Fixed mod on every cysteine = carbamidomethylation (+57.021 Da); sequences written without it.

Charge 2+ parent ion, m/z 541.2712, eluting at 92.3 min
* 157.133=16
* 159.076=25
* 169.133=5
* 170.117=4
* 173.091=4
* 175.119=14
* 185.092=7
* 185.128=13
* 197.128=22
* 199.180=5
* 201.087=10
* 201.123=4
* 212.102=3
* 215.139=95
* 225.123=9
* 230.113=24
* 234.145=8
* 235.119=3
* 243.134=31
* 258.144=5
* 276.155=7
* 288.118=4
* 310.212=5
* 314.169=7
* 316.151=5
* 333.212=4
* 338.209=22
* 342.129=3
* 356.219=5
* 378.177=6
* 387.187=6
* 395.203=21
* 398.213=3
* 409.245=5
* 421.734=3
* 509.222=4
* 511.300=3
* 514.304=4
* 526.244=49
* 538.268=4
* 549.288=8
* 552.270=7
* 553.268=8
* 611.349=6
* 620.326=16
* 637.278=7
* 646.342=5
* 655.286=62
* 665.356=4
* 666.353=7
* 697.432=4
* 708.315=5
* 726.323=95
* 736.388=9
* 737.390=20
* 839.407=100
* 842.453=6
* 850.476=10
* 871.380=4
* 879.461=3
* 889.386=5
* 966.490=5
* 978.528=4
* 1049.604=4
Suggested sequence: EILAEMGYR
Match confidence: secure, 99%
Mods: none
Calculated mass: 1080.5274 Da
Precursor mass error: +0.4 ppm
Share of listed intensity explained: 66%
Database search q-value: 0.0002
Taxon: Aquifex aeolicus
Order not fixed by the main ion series: E1-I2, G7-Y8
Peak labels: 839.407: y7+; 726.323: y6+; 215.139: a2+; 655.286: y5+; 526.244: y4+; 243.134: b2+; 338.209: b3-H2O+; 395.203: y3+; 157.133: int LA-CO; 175.119: y1+; 185.128: int LA; 201.087: int AE; 225.123: b2-H2O+; 637.278: y5-H2O+; 314.169: int LAE; 378.177: y3-NH3+; 409.245: b4-H2O+; 708.315: y6-H2O+; 356.219: b3+; 173.091: int AE-CO; 509.222: y4-NH3+
Further peaks fit a co-eluting peptide: GATPHFDYIASEVSK [z=3] - 230.113: b3+; 234.145: y2+; 333.212: y3+; 549.288: y5+; 620.326: y6+; 889.386: b8+

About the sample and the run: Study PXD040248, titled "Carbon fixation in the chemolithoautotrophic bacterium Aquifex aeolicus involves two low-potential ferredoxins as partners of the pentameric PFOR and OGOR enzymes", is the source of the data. The sample analysed here came from Aquifex aeolicus. Experimental condition: strain: VF5; material: cells; medium: SME mineral medium with thiosulfate under H2/CO2; time: late exponential phase; extract: total protein extract (5% SDS), S-Trap digestion. The protein sample was treated with trypsin for digestion. MS/MS on Q Exactive, fragmentation by HCD.